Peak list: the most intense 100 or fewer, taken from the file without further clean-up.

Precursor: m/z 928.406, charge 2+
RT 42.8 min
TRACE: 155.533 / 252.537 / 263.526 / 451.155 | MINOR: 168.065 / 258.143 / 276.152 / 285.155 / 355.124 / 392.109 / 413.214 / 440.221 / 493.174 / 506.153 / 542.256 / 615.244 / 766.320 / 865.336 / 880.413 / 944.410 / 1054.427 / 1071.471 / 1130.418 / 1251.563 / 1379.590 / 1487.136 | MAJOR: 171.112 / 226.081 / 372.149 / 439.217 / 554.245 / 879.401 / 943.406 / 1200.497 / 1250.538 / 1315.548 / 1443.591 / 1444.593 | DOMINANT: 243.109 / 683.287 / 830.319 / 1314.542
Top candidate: AVNQENEQLM(ox)EDYEK, 99%
Modified residues: oxidation on M10; Molecular formula: C76H118N20O32S; Bond coverage: 12 of 14; Protein match: Alpha-actinin-1 (ACTN1, P12814); Residues: 267-281; Species: Homo sapiens; Order not fixed by the main ion series: A1-V2, E14-K15
Peaks accounted for: 830.319 [y(6)] | 683.287 [y(5)] | 243.109 [internal-NQ] | 1314.542 [y(10)] | 1443.591 [y(11)] | 943.406 [y(7)] | 554.245 [y(4)] | 1315.548 [y(10) isotope] | 1444.593 [y(11) isotope] | 171.112 [b(2)] | 439.217 [y(3)] | 879.401 [y(7)-CH4SO] | 1200.497 [y(9)] | 372.149 [internal-NQE] | 1054.427 [y(8)-NH3] | 1071.471 [y(8)] | 285.155 [b(3)] | 766.320 [y(6)-CH4SO] | 1379.590 [y(11)-CH4SO] | 944.410 [y(7) isotope] | 542.256 [b(5)] | 258.143 [y(2)-H2O] | 276.152 [y(2)] | 413.214 [b(4)] | 392.109 [internal-M(ox)ED] | 440.221 [y(3) isotope]

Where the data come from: This one is from Homo sapiens. Experimental condition: material: monocyte culture supernatant (secretome); method: SDS-PAGE in-gel digest, nanoLC-MS/MS Q Exactive HCD, label-free. The peptide ions were fragmented by HCD.